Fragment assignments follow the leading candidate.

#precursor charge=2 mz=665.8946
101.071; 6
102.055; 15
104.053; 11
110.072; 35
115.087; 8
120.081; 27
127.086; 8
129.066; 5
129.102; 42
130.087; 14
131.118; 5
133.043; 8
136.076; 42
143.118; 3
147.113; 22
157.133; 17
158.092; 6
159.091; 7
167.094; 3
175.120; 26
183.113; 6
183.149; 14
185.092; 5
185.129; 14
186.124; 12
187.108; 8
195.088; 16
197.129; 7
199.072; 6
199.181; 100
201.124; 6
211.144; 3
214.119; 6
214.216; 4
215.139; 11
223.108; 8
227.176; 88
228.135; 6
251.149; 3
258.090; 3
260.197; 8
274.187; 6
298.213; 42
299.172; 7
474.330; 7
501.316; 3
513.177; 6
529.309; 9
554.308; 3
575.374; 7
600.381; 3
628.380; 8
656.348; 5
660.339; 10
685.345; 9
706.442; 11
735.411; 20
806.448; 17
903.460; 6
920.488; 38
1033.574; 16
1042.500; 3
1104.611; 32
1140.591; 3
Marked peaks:
y1: 147.113
y2: 260.197
y4: 474.330
y5: 575.374
y6: 735.411
y7: 806.448
y8: 920.488
y9: 1033.574
y10: 1104.611
b2: 227.176
b3: 298.213
y1-H2O: 129.102
y1-NH3: 130.087
y8-NH3: 903.460
a2: 199.181
internal LA-CO: 157.133
internal LA: 185.129
internal TL-H2O: 197.129
internal TL: 215.139
internal LN: 228.135
internal ALN: 299.172
immonium C(cam): 133.043
Peptide: LLALNAC(+57.02)TTLIK, very high
Mods: carbamidomethylation on C7
Precursor mass error: +4.2 ppm
Cleavages seen: 9 of 11
Observed mass: 1329.775 Da
Residues the ladder does not order: T9-L10

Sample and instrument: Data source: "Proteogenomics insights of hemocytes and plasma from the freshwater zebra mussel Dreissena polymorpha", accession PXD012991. The sample material stems from Dreissena polymorpha. Proteins were digested with trypsin. Measured on Q Exactive.